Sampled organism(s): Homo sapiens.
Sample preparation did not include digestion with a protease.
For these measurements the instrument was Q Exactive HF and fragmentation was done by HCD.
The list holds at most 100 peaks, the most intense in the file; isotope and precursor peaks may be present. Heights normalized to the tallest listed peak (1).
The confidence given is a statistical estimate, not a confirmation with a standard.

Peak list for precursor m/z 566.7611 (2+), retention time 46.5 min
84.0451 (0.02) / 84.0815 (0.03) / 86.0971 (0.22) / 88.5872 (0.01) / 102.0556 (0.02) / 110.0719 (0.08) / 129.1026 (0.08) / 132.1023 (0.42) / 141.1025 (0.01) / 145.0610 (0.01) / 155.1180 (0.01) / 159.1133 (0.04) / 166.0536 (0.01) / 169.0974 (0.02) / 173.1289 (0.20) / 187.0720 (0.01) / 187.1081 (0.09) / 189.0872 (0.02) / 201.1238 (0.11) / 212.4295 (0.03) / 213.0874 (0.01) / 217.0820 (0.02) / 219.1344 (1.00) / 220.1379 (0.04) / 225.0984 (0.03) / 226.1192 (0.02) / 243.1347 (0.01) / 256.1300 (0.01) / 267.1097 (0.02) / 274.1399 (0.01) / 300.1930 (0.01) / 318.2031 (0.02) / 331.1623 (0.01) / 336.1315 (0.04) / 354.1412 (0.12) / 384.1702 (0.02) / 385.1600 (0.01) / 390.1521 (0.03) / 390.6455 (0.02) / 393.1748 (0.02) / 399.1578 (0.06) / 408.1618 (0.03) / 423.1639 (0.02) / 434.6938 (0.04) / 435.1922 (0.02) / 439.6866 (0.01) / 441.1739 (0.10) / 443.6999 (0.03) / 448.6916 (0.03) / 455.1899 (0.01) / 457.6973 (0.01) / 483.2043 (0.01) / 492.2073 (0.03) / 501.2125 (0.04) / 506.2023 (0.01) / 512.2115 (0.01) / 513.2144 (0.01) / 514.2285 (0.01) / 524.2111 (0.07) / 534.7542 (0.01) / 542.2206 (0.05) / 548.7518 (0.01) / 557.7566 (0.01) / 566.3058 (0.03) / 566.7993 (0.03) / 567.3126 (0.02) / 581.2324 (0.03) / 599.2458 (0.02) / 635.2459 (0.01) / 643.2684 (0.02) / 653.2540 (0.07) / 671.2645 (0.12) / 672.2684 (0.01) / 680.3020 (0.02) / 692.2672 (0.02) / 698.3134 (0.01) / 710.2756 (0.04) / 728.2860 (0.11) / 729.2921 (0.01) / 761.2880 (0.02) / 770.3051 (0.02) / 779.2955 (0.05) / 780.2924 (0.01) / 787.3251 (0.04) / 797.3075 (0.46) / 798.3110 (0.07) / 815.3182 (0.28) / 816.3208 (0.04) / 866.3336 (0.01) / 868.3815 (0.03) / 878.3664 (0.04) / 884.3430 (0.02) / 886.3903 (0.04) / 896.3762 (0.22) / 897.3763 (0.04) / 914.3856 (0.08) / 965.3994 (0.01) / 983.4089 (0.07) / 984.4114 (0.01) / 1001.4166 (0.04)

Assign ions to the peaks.
m/z 132.1023: y1
m/z 219.1344: y2
m/z 318.2031: y3
m/z 217.0820: b2
m/z 354.1412: b3
m/z 441.1739: b4
m/z 542.2206: b5
m/z 671.2645: b6
m/z 336.1315: b6^2
m/z 728.2860: b7
m/z 815.3182: b8
m/z 408.1618: b8^2
m/z 914.3856: b9
m/z 457.6973: b9^2
m/z 1001.4166: b10
m/z 501.2125: b10^2
m/z 201.1238: y2-18
m/z 300.1930: y3-18
m/z 423.1639: b4-18
m/z 524.2111: b5-18
m/z 653.2540: b6-18
m/z 710.2756: b7-18
m/z 797.3075: b8-18
m/z 399.1578: b8-18^2
m/z 896.3762: b9-18
m/z 448.6916: b9-18^2
m/z 983.4089: b10-18
m/z 492.2073: b10-18^2
m/z 189.0872: a2
m/z 514.2285: a5
m/z 643.2684: a6
m/z 787.3251: a8
m/z 886.3903: a9
m/z 557.7566: prec-18^2
m/z 145.0610: int(GS)
m/z 159.1133: int(SV-28)
m/z 169.0974: int(SV-18)
m/z 187.0720: int(EG)
m/z 187.1081: int(SV)
m/z 225.0984: int(HS)
m/z 256.1300: int(SVS-18)
m/z 267.1097: int(EH)
m/z 274.1399: int(SVS)
m/z 331.1623: int(GSVS)
m/z 455.1899: int(EHST)
m/z 84.0451: imm E-18
m/z 86.0971: imm L/I
m/z 102.0556: imm E
m/z 110.0719: imm H
m/z 220.1379: y2 iso1
m/z 672.2684: b6 iso1
m/z 729.2921: b7 iso1
m/z 798.3110: b8-18 iso1
m/z 816.3208: b8 iso1
m/z 897.3763: b9-18 iso1
m/z 984.4114: b10-18 iso1

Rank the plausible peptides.
* SEHSTEGSVSL, probability 0.99